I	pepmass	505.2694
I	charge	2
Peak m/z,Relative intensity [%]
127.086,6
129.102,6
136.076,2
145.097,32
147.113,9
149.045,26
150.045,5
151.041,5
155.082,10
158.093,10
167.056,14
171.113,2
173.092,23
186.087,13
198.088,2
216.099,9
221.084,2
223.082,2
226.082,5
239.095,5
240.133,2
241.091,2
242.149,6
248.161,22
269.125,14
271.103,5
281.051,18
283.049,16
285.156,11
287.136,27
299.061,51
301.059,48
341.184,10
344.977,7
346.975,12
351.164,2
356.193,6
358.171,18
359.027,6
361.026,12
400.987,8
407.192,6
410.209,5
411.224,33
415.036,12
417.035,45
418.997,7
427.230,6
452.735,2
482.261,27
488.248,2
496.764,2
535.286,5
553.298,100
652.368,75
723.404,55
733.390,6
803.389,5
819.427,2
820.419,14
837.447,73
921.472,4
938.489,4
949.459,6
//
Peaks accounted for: 147.113 = y1, 248.161 = y2, 411.224 = y3, 482.261 = y4, 553.298 = y5, 652.368 = y6, 723.404 = y7, 837.447 = y8, 938.489 = y9, 173.092 = b2, 287.136 = b3, 358.171 = b4, 129.102 = y1-H2O, 535.286 = y5-H2O, 820.419 = y8-NH3, 921.472 = y9-NH3, 155.082 = b2-H2O, 269.125 = b3-H2O, 145.097 = a2, 158.093 = NA-CO internal, 171.113 = AV internal, 186.087 = NA internal, 198.088 = TN-H2O internal, 216.099 = TN internal, 242.149 = AVA internal, 285.156 = NAV internal, 356.193 = NAVA internal, 407.192 = AAYT internal, 136.076 = immonium Y
Likeliest peptide: ATNAVAAYTK 0.99
Modifications: none
Calculated mass: 1008.5240 Da
Error: +0.2 ppm
Share of listed intensity explained: 63%
Backbone bonds with an ion: 9 of 9
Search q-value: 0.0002
From protein: Uncharacterized protein C05D11.1-like (LOC113501061, A0A7E5WAX2)
Location: 868-877
Protein's organism: Trichoplusia ni
Measured neutral mass: 1008.524 Da

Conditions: The study covers Spodoptera frugiperda and Trichoplusia ni. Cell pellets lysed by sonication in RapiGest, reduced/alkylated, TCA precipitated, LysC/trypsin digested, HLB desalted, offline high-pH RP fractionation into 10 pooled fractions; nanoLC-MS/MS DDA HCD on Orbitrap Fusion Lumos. Recorded for this sample: strain: High Five; material: cells; extract: tryptic peptides, high pH reversed-phase prefractionated; method: MaxQuant Andromeda peak list, HCD FTMS. Enzyme used for proteolysis: trypsin. Note that fragments of known charge are reported as if singly charged.